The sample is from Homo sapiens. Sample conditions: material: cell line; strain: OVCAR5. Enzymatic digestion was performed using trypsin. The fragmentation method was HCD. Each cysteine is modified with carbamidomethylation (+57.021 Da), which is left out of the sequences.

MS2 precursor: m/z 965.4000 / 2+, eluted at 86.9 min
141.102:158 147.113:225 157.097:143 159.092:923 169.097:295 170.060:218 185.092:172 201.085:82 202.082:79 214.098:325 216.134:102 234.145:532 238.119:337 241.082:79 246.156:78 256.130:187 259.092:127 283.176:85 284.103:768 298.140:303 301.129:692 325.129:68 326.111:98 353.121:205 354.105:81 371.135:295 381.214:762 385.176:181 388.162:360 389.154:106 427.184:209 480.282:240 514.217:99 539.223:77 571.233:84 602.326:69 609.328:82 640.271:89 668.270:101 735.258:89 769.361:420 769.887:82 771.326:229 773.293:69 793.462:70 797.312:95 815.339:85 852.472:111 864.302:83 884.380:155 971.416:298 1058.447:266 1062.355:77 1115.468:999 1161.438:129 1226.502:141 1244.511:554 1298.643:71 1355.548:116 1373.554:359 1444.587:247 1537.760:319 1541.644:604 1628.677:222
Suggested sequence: WNSPAEEGSSDCEVFSK via the M+1 peak
Conf.: 90%
Theoretical neutral mass: 1927.7894 Da | Intensity explained: 80% | Protein: Heat shock 70 kDa protein 4 (HSPA4, P34932) | Residues: 406-422 | Protein's organism: Homo sapiens | Measured neutral mass: 1928.785 Da (M+1 peak) | Order not shown by the fragments: W1-N2
Marked peaks: internal PA-CO 141.102; y1 147.113; internal SP-CO 157.097; imm(W) 159.092; internal PA 169.097; internal SP 185.092; internal NS 202.082; y2-H2O 216.134; y2 234.145; internal SPA-H2O 238.119; internal EE-H2O 241.082; internal SPA 256.130; internal EE 259.092; b2-NH3 284.103; internal PAE 298.140; b2 301.129; b3-NH3 371.135; y3 381.214; b3 388.162; internal PAEE 427.184; y4 480.282; b5-NH3 539.223; internal PAEEGS 571.233; y5 609.328; b6-NH3 668.270; y6 769.361; y14²⁺ 771.326; b7-NH3 797.312; y7 884.380; y8 971.416; y9 1058.447; y10 1115.468; y11-H2O 1226.502; y11 1244.511; y12-H2O 1355.548; y12 1373.554; y13 1444.587; y14 1541.644; y15 1628.677